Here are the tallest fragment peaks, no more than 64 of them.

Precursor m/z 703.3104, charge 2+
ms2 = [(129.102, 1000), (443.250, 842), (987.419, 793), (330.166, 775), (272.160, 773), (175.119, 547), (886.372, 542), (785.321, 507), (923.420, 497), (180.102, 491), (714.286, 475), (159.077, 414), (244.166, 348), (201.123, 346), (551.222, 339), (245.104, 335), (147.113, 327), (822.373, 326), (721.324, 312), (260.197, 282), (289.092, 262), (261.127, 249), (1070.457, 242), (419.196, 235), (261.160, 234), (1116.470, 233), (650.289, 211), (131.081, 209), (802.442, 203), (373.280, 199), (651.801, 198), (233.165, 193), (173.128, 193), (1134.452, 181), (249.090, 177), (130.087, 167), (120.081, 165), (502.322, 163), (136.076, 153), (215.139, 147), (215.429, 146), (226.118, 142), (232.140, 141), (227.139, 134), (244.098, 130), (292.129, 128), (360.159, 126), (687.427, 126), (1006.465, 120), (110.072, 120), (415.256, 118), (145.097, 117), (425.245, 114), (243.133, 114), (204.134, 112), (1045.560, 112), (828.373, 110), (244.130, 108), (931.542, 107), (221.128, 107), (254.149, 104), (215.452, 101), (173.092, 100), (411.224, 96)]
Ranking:
1) SALM(+15.99)TTAYNM(+15.99)DR, probability 0.99
PTMs: oxidation on M4 and oxidation on M10; Formula: C56H92N16O22S2; Bond coverage: 9 of 11; Protein: Subtilisin-like protease (BRADI_2g51440v3, A0A0Q3N0I0); Order not fixed by the main ion series: S1-A2, N9-M10
Fragment matches: y1 (175.119), y4 (551.222), y5 (714.286), y6 (785.321), y7 (886.372), y8 (987.419), y9 (1134.452), b2 (159.077), b3 (272.160), b4 (419.196), b10 (1116.470), y5-CH4SO (650.289), y6-CH4SO (721.324), y7-CH4SO (822.373), y8-CH4SO (923.420), y9-CH4SO (1070.457), b3-H2O (254.149), a2 (131.081), a3 (244.166), immonium Y (136.076)

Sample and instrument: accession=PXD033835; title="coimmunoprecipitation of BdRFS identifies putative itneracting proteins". Origin (species): Brachypodium distachyon. Sample conditions: material: leaf; health: healthy; extract: co-immunoprecipitation eluate, in-gel trypsin digest. The sample was digested using trypsin. Instrument and fragmentation method: Q Exactive HF, HCD.